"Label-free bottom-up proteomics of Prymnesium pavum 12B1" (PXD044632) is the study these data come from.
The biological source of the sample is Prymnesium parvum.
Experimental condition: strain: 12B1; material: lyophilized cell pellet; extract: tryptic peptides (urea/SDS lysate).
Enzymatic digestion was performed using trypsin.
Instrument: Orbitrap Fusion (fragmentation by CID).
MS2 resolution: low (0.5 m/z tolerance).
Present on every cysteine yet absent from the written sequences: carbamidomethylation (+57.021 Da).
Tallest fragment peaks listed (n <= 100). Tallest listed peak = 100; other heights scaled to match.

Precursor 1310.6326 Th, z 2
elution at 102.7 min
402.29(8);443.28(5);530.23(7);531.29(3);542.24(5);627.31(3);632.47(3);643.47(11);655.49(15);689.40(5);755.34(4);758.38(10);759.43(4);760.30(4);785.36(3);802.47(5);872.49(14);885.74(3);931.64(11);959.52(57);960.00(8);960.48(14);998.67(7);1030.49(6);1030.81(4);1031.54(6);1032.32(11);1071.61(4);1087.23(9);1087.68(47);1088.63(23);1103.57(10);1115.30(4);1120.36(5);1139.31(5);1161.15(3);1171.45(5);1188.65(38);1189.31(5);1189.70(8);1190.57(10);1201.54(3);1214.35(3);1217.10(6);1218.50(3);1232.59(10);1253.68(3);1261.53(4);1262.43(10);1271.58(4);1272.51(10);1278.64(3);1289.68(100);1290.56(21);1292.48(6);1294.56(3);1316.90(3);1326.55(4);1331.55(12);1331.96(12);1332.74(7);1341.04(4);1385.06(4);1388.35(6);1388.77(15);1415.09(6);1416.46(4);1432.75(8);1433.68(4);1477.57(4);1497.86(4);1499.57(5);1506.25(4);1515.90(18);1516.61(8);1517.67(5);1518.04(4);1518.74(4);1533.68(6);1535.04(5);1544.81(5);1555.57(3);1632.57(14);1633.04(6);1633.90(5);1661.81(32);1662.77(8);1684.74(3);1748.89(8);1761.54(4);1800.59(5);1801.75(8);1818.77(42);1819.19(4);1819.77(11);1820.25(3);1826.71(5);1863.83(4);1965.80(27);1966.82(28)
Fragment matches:
* 402.29 = y3+
* 530.23 = y4+
* 531.29 = y4+ isotope
* 542.24 = b5+
* 627.31 = a6+
* 643.47 = y5+
* 655.49 = b6+
* 758.38 = y6+
* 802.47 = b7+
* 872.49 = y7+
* 959.52 = y8+
* 1030.49 = y9+
* 1087.68 = y10+
* 1088.63 = y10+ isotope
* 1103.57 = b10+
* 1161.15 = y21++
* 1188.65 = y11+
* 1232.59 = b11+
* 1271.58 = y12-H2O+
* 1272.51 = y12-NH3+
* 1289.68 = y12+
* 1290.56 = y12+ isotope
* 1331.55 = b12+
* 1388.77 = y13+
* 1432.75 = b13+
* 1433.68 = b13+ isotope
* 1515.90 = b14-H2O+
* 1533.68 = b14+
* 1632.57 = y15+
* 1661.81 = b16+
* 1662.77 = b16+ isotope
* 1748.89 = b17+
* 1818.77 = y17+
* 1965.80 = y18+
* 1966.82 = y18+ isotope
Top hit: VAEELIFGEDEVTTGASNDLQQVR, 99%
PTMs: none | Calculated monoisotopic mass: 2619.2664 Da | Precursor error: -6.0 ppm | Matched intensity: 65% | Cleavages seen: 17 of 23 | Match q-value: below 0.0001 | Source protein: AAA+ ATPase domain-containing protein (AB1Y20_018915, A0AB34JR43) | Residues: 531-554 | Taxon: Prymnesium parvum | Measured neutral mass: 2619.251 Da | Order not shown by the fragments: V1-E3, E4-L5, G8-E9, Q22-R24